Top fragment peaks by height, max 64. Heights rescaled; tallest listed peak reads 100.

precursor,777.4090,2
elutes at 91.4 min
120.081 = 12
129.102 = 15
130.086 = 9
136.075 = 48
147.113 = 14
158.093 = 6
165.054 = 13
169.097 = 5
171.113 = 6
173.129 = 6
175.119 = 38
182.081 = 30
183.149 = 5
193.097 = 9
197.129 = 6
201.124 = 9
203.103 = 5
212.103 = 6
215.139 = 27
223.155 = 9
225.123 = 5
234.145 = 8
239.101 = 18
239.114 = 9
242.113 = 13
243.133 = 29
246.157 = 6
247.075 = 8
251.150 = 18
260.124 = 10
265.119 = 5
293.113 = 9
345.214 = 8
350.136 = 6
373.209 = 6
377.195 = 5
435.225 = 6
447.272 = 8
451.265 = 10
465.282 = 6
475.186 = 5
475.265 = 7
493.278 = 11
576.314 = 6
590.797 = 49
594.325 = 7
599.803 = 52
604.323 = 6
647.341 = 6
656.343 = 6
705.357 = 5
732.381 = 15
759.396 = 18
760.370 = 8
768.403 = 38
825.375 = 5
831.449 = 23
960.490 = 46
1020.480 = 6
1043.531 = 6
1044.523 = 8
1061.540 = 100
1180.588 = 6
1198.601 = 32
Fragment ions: 1061.54 y9; 599.80 y10++; 590.80 y10-H2O++; 960.49 y8; 768.40 parent-H2O++; 175.12 y1; 1198.60 y10; 243.13 b2; 215.14 a2; 831.45 y7; 251.15 internal LH; 732.38 y6; 493.28 b4; 223.16 internal LH-CO; 239.11 internal HT; 594.33 b5; 475.27 b4-H2O; 465.28 a4; 1180.59 y10-H2O; 1043.53 y9-H2O; 656.34 y11++; 246.16 y2; 604.32 y5; 158.09 y1-NH3; 647.34 y11-H2O++; 576.31 b5-H2O; 377.20 y3; 225.12 b2-H2O; 705.36 b6-H2O
Likeliest peptide: ELLHTEVQNLMAR
Est. probability: 0.99
Elemental formula: C66H112N20O21S
Theoretical neutral mass: 1552.8032 Da
Precursor error: +0.2 ppm
Backbone bonds with an ion: 10 of 12
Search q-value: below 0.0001
Taxon: Homo sapiens

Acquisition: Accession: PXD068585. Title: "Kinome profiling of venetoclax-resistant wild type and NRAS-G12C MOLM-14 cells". Material from Homo sapiens was analysed. The sample: strain: MOLM-14; material: cells; genotype: NRAS G12C; extract: multiplexed kinase inhibitor bead enrichment. Digest: trypsin. MS instrument: Q Exactive HF | fragmentation: HCD.